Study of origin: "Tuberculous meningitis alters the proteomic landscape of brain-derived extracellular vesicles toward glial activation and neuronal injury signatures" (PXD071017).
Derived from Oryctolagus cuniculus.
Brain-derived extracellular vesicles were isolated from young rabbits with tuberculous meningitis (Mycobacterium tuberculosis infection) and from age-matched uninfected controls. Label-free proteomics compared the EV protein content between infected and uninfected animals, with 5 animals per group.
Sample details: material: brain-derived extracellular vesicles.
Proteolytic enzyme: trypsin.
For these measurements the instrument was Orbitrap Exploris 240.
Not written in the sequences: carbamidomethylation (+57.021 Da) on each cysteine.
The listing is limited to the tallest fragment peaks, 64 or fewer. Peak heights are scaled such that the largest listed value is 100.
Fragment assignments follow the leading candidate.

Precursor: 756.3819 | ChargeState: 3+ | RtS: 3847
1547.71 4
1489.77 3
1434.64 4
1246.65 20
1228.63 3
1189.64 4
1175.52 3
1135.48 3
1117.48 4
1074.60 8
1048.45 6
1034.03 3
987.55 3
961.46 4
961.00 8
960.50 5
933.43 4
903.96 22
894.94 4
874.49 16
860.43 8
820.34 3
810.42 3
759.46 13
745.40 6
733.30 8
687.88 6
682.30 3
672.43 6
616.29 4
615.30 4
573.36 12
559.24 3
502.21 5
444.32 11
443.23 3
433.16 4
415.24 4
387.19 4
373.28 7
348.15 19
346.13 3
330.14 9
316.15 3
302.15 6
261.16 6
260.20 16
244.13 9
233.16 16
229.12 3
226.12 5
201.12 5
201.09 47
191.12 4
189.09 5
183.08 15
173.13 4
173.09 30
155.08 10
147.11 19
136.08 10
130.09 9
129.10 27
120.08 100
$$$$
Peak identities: 147.11: y1, 260.20: y2, 373.28: y3, 444.32: y4, 573.36: y5, 672.43: y6, 759.46: y7, 874.49: y8, 1074.60: y10, 1189.64: y11, 1246.65: y12, 687.88: y13++, 1489.77: y14, 745.40: y14++, 860.43: y16++, 903.96: y17++, 960.50: y18++, 1034.03: y19++, 201.09: b2, 348.15: b3, 129.10: y1-H2O, 130.09: y1-NH3, 1228.63: y12-H2O, 894.94: y17-H2O++, 183.08: b2-H2O, 330.14: b3-H2O, 443.23: b4-H2O, 1175.52: b11-H2O, 173.09: a2, 173.13: int(LS-CO), 189.09: int(ST), 201.12: int(LS), 229.12: int(LD), 233.16: int(FL-CO), 244.13: int(DK), 261.16: int(FL), 316.15: int(DSL), 346.13: int(TED), 387.19: int(SVEA), 433.16: int(STED), 120.08: F immonium, 961.00: y18++ 13C
Sequence: EAFLSTEDKGDSLDSVEALIK, confident, 99%
Precursor error: +1.0 ppm
Share of listed intensity explained: 84%
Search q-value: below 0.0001
Protein: Spectrin alpha chain, non-erythrocytic 1 (SPTAN1, G1T346)
Protein's organism: Oryctolagus cuniculus
Residues the ladder does not order: E1-A2, T6-E7, S12-L13